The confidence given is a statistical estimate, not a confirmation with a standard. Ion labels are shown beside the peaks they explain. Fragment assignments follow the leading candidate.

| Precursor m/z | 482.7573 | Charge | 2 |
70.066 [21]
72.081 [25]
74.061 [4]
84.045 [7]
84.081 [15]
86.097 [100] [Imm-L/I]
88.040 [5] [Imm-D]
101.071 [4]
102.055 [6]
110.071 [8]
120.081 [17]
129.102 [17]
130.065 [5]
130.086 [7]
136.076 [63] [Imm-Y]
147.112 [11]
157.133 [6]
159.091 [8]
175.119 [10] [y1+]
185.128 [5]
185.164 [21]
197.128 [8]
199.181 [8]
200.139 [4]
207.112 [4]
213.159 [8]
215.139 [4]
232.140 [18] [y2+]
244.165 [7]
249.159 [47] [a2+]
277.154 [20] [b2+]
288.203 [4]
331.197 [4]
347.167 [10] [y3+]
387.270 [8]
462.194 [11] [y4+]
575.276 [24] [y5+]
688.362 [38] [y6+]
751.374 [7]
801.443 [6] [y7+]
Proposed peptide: YLILDDGR
P(correct): 0.99
Alternatives: none found
Formula: C43H69N11O14
Monoisotopic mass: 963.5025 Da
Precursor error: -2.6 ppm
Intensity explained: 58%
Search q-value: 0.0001
Neutral mass: 963.500 Da

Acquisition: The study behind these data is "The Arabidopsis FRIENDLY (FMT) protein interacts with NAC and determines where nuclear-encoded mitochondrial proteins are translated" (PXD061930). Material from Arabidopsis thaliana was analysed. Sample conditions: material: seedlings; time: 8 days growth, 6 h biotin labelling; medium: liquid medium; extract: streptavidin-purified biotinylated proteins, on-bead trypsin digest. The digest was prepared with trypsin. Instrument | Q Exactive Plus.